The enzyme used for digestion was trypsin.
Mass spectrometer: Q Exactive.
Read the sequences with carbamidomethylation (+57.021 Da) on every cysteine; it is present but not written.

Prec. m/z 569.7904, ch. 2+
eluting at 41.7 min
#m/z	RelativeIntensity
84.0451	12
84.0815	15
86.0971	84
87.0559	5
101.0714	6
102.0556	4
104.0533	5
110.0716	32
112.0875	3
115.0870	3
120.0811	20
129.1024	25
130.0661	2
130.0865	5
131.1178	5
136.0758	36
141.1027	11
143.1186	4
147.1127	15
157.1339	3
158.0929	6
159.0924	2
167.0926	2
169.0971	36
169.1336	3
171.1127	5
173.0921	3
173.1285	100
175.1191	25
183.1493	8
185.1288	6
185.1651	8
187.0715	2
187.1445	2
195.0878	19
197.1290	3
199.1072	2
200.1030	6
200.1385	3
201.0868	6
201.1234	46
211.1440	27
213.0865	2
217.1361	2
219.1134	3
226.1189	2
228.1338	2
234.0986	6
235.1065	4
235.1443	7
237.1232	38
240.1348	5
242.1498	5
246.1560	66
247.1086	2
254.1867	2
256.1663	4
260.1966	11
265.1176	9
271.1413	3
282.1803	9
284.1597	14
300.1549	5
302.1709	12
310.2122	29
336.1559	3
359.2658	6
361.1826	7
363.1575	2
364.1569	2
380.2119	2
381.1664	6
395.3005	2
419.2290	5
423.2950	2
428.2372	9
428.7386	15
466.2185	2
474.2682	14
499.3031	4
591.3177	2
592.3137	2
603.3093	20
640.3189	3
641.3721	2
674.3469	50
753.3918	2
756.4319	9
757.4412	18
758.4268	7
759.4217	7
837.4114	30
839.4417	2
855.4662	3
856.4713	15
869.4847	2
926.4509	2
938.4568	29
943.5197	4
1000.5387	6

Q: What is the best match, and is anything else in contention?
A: SLTYAELDAR (confidence 0.99)

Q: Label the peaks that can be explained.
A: {"immonium E-H2O": 84.0451, "immonium L/I": 86.0971, "immonium E": 102.0556, "immonium R-NH3": 112.0875, "immonium Y": 136.0758, "y1-NH3": 158.0929, "AE-CO internal": 173.0921, "a2": 173.1285, "y1": 175.1191, "DA internal": 187.0715, "AE internal": 201.0868, "b2": 201.1234, "YA internal": 235.1065, "TY-CO internal": 237.1232, "y2": 246.1560, "TY-H2O internal": 247.1086, "TY internal": 265.1176, "b3-H2O": 284.1597, "LDA internal": 300.1549, "b3": 302.1709, "TYA internal": 336.1559, "y3": 361.1826, "y4": 474.2682, "y5": 603.3093, "y6": 674.3469, "y7": 837.4114, "y8": 938.4568}